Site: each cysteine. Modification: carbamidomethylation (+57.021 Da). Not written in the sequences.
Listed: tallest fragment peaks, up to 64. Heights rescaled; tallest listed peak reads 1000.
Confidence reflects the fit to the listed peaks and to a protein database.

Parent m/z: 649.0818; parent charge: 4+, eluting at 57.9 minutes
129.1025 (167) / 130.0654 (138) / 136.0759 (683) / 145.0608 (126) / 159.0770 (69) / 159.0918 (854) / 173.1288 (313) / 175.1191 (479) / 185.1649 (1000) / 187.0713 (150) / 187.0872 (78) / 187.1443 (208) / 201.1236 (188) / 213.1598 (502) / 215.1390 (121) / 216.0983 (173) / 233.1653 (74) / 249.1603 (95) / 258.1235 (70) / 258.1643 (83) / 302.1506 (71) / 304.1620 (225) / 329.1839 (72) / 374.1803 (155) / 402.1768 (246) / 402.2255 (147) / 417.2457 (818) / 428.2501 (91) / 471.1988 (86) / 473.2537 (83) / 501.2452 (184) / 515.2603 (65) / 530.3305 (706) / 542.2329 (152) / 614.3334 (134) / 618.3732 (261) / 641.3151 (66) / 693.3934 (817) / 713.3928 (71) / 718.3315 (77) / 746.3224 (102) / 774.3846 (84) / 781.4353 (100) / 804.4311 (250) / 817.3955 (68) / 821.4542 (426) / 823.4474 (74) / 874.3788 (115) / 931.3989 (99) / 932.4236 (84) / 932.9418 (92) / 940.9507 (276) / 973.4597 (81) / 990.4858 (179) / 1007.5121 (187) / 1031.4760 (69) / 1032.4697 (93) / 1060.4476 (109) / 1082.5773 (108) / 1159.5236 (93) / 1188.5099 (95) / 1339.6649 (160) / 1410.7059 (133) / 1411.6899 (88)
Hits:
1. VLSGAWVGFEHAGFQGQ(deam)QYILER: very likely, 85%
2. VLSGAWVGFEHAGFQ(deam)GQQYILER: long shot, 5%
Too few site-determining ions to place the modification firmly.
Mods: deamidation on Q17; Formula: C120H173N31O34; Precursor error: +8.5 ppm; Share of listed intensity explained: 73%; Bonds covered: 14 of 22; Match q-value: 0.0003; Observed mass: 2592.298 Da
Annotated peaks, taking the likeliest candidate: 185.1649 -> a2+ | 159.0918 -> imm. W | 417.2457 -> y3+ | 693.3934 -> y5+ | 530.3305 -> y4+ | 136.0759 -> imm. Y | 213.1598 -> b2+ | 175.1191 -> y1+ | 821.4542 -> y6+ | 173.1288 -> int LS-CO | 940.9507 -> y16++ | 804.4311 -> y6-NH3+ | 402.1768 -> int SGAW | 304.1620 -> y2+ | 201.1236 -> int LS | 1007.5121 -> y8+ | 990.4858 -> y17++ | 216.0983 -> int SGA | 1339.6649 -> y11+ | 187.0713 -> int GQ(deam) | 402.2255 -> y6-H2O++ | 614.3334 -> b6+ | 1410.7059 -> y12+ | 145.0608 -> int SG | 428.2501 -> b5+ | 471.1988 -> int GFEH | 774.3846 -> y13++ | 329.1839 -> int LSGA | 713.3928 -> b7+ | 258.1235 -> int AW | 159.0770 -> int GQ(deam)-CO

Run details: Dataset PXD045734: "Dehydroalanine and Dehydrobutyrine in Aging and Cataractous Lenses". The sample was prepared from Homo sapiens. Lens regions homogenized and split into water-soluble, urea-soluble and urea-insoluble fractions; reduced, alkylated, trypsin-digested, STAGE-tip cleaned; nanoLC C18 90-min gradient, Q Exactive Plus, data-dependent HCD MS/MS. Sample conditions: material: lens fiber cells; extract: urea-insoluble fraction; lens region: inner nucleus. Digest: trypsin. Fragmentation type: HCD.